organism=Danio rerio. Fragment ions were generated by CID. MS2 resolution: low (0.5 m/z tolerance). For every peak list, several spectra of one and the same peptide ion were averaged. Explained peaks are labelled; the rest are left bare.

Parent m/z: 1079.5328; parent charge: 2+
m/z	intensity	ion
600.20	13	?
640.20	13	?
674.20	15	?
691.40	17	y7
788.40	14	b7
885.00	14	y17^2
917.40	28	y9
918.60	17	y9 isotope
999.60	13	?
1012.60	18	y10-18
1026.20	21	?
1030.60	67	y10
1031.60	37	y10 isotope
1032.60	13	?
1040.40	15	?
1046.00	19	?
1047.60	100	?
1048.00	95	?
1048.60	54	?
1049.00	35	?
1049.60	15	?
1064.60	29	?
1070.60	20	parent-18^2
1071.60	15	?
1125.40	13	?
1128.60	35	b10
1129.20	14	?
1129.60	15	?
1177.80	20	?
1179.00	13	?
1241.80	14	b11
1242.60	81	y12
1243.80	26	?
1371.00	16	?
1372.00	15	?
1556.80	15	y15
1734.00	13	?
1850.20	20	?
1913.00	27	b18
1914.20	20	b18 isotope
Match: M(ox)LEVLGEKPDLPEGASDDVK 0.90
Monoisotopic mass: 2157.0511 Da; Residues whose order the peaks leave open: M1-E3, V4-L5, G6-E7, P9-D10, P12-E13, G14-D18, V19-K20